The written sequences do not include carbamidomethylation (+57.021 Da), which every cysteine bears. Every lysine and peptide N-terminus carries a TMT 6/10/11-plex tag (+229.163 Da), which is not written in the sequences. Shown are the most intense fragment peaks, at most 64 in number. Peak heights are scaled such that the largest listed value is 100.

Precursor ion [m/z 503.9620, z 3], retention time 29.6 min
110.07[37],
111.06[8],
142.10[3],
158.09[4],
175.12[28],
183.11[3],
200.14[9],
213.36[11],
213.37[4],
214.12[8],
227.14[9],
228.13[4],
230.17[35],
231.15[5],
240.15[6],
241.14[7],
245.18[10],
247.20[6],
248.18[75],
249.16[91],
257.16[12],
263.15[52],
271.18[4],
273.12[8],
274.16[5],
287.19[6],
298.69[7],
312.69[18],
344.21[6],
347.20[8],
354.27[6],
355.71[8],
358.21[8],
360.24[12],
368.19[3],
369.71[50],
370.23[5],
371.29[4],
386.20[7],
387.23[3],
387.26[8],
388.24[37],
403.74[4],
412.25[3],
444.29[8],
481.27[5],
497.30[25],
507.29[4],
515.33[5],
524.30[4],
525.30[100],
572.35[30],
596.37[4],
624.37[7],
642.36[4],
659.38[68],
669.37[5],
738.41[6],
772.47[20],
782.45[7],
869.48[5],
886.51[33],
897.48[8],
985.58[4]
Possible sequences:
* GTHVNISGAGIVR	99%
Modified residues: only the fixed ones; Molecular formula: C62[13C]4H113N20[15N]O19; Calculated mass: 1508.8626 Da; Organism: Synechococcus elongatus; Precursor neutral mass: 1508.864 Da; Order taken from the database: G10-V12
Annotation: 110.07 = immonium H, 158.09 = y1-NH3, 175.12 = y1, 200.14 = internal-NI-CO, 214.12 = internal-VN, 228.13 = internal-NI, 230.17 = intact tag, 257.16 = y2-NH3, 263.15 = b3++, 273.12 = internal-SGAG, 287.19 = b1, 312.69 = b4++, 360.24 = a2, 369.71 = b5++, 370.23 = b2-H2O, 388.24 = b2, 444.29 = y4, 497.30 = a3, 507.29 = b3-H2O, 515.33 = y5, 525.30 = b3, 572.35 = y6, 596.37 = a4, 624.37 = b4, 642.36 = y7-NH3, 659.38 = y7, 738.41 = b5, 772.47 = y8, 869.48 = y9-NH3, 886.51 = y9, 985.58 = y10

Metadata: Origin (species): Synechococcus elongatus PCC 7942 = FACHB-805. Enzyme: trypsin.